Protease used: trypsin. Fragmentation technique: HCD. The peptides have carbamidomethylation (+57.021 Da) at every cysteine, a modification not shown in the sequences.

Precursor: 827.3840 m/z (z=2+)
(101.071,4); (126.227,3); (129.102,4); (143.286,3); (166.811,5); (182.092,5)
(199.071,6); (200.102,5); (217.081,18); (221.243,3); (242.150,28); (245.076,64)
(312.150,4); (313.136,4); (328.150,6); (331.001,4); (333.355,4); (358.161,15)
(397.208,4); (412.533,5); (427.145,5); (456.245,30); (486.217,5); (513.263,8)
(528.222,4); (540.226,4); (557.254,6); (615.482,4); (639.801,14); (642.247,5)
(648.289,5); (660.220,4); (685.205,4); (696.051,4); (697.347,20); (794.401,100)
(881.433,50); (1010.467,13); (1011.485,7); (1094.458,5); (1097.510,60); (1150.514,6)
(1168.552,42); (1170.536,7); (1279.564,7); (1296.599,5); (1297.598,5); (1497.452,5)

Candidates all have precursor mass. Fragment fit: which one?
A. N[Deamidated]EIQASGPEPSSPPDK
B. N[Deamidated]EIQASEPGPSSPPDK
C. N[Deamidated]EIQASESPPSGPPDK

(C)
Matching b and y ions: 9 for A, 10 for B and 13 for C.

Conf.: almost certain
Fragment assignments:
* 101.071 = imm. Q
* 129.102 = y1-H2O
* 200.102 = internal-QA
* 217.081 = a2
* 242.150 = internal-IQ
* 245.076 = b2
* 358.161 = b3
* 456.245 = y4
* 486.217 = b4
* 513.263 = y5
* 540.226 = b5-NH3
* 557.254 = b5
* 639.801 = y13-H2O^2+
* 697.347 = y7
* 794.401 = y8
* 881.433 = y9
* 1010.467 = y10
* 1097.510 = y11
* 1168.552 = y12
* 1279.564 = y13-NH3
* 1296.599 = y13
* 1297.598 = y13 isotope